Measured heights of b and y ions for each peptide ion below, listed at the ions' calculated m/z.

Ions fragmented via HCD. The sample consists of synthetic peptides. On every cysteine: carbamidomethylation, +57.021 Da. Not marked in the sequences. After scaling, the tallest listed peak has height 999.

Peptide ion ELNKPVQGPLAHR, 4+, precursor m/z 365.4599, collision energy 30
156.593 25 y2^2
175.119 408 y1
192.111 52 y3^2
198.455 12 y5^3
260.149 74 y7^3
297.180 265 y5^2
312.178 422 y2
325.523 14 y9^3
325.690 227 y6^2
383.215 999 y3
439.254 52 y8^2
487.780 109 y9^2
496.299 536 y4
593.352 352 y5
650.373 389 y6
778.432 163 y7
877.500 40 y8
974.553 18 y9

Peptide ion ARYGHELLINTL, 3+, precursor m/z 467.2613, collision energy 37
132.102 151 y1
233.150 66 y2
293.148 198 b5^2
357.670 999 b6^2
391.209 51 b3
414.212 942 b7^2
448.230 38 b4
470.754 253 b8^2
527.296 22 b9^2
584.317 11 b10^2
585.289 163 b5
714.332 260 b6
827.416 160 b7
940.500 144 b8
1053.584 14 b9
1167.627 5 b10

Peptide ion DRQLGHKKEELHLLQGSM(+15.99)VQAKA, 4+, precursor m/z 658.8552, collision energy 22
218.150 136 y2
289.187 55 y3
418.230 187 b7^2
491.264 124 b12^3
524.776 73 y10^2
528.958 639 b13^3
566.653 999 b14^3
581.318 154 y11^2
609.339 636 b15^3
611.320 151 b10^2
628.346 161 b16^3
657.357 82 b17^3
706.369 245 b18^3
706.390 245 y13^2
707.381 94 y19^3
736.392 244 b12^2
739.392 143 b19^3
782.078 269 b20^3
792.934 73 b13^2
805.757 344 b21^3
807.403 239 y8
849.476 84 b14^2
899.480 146 y16^2
935.461 231 y9
1048.546 135 y10

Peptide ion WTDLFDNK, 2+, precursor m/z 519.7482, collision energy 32
147.113 207 y1
261.156 943 y2
288.134 194 b2
376.183 542 y3
376.185 542 y6^2
403.161 92 b3
516.245 19 b4
523.251 564 y4
636.335 449 y5
751.362 999 y6
852.410 946 y7

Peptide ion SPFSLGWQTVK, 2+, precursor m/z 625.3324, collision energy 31
147.113 164 y1
185.092 547 b2
246.181 84 y2
331.187 8 y5^2
332.160 349 b3
347.229 204 y3
416.240 28 y7^2
419.193 219 b4
475.287 141 y4
532.277 54 b5
533.290 34 y9^2
581.816 310 y10^2
589.298 35 b6
661.367 195 y5
718.388 986 y6
775.377 30 b7
831.472 465 y7
903.436 27 b8
918.504 999 y8
1004.484 16 b9
1065.573 594 y9
1103.552 6 b10
1162.625 18 y10

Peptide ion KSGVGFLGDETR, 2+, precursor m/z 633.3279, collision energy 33
175.119 120 y1
216.134 140 b2
273.156 49 b3
276.167 453 y2
372.224 129 b4
405.209 288 y3
429.246 36 b5
520.236 41 y4
569.280 12 y11^2
576.314 82 b6
577.258 316 y5
689.398 56 b7
690.342 310 y6
746.420 14 b8
837.410 201 y7
861.446 85 b9
894.432 999 y8
990.489 105 b10
993.500 130 y9
1050.521 556 y10
1091.537 24 b11
1137.553 942 y11

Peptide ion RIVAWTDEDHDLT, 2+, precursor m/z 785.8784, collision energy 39
120.066 19 y1
270.192 60 b2
369.261 139 b3
440.298 201 b4
485.235 34 y4
612.294 156 b10^2
626.377 192 b5
669.807 350 b11^2
727.425 89 b6
842.452 619 b7
971.495 188 b8
1086.521 999 b9
1338.607 14 b11

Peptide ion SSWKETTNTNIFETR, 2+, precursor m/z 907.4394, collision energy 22
175.119 99 y1
276.167 378 y2
361.151 135 b3
405.209 164 y3
489.246 215 b4
552.278 379 y4
618.288 492 b5
665.362 91 y5
719.336 269 b6
727.368 597 y12^2
779.405 197 y6
820.407 746 y13^2
863.923 80 y14^2
880.452 310 y7
934.427 96 b8
994.495 294 y8
1035.474 95 b9
1095.543 406 y9
1149.517 33 b10
1196.591 758 y10
1262.601 168 b11
1325.633 999 y11
1409.670 51 b12
1453.728 102 y12
1538.712 197 b13
1639.760 55 b14

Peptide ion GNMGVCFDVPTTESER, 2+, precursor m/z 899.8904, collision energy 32
172.072 113 b2
175.119 170 y1
303.112 60 b3
304.162 19 y2
360.134 104 b4
391.194 107 y3
459.202 64 b5
520.236 57 y4
621.284 19 y5
819.384 999 y7
918.453 420 y8
1033.480 296 y9
1180.548 225 y10
1340.579 338 y11
1439.647 50 y12
1496.669 28 y13